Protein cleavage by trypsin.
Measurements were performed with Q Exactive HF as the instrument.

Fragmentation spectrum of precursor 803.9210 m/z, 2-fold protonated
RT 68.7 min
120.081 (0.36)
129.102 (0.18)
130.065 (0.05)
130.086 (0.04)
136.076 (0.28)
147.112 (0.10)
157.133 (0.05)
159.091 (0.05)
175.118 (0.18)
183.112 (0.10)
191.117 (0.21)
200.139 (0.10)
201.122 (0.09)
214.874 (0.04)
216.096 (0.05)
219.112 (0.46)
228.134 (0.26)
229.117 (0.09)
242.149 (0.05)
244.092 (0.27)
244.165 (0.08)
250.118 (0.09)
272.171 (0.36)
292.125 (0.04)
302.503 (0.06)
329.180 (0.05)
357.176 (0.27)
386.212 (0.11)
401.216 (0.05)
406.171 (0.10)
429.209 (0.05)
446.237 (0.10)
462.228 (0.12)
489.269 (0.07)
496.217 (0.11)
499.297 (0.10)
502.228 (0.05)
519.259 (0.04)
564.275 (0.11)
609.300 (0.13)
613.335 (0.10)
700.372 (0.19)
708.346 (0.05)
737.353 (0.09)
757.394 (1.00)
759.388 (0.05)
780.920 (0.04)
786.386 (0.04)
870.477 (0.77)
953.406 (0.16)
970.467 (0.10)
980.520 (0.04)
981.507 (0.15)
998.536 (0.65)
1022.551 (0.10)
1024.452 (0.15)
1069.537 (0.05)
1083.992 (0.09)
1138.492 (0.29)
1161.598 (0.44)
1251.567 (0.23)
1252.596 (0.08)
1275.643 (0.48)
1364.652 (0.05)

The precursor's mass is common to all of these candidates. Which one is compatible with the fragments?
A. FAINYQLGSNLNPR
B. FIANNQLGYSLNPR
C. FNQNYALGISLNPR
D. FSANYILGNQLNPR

The peptide is FAINYQLGSNLNPR (A). b and y ion matches: 15 for A, 7 for B, 4 for C and 4 for D.

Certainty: 0.99
Fragment annotation:
y1: 175.118
y2: 272.171
y3: 386.212
y4: 499.297
y5: 613.335
y6: 700.372
y7: 757.394
y8: 870.477
y9: 998.536
y10: 1161.598
y11: 1275.643
b2: 219.112
b4: 446.237
b5: 609.300
b6: 737.353
y9-H2O: 980.520
y9-NH3: 981.507
b4-NH3: 429.209
a2: 191.117
internal IN-CO: 200.139
internal IN: 228.134
internal QL: 242.149
internal NYQ: 406.171
imm F: 120.081
imm Y: 136.076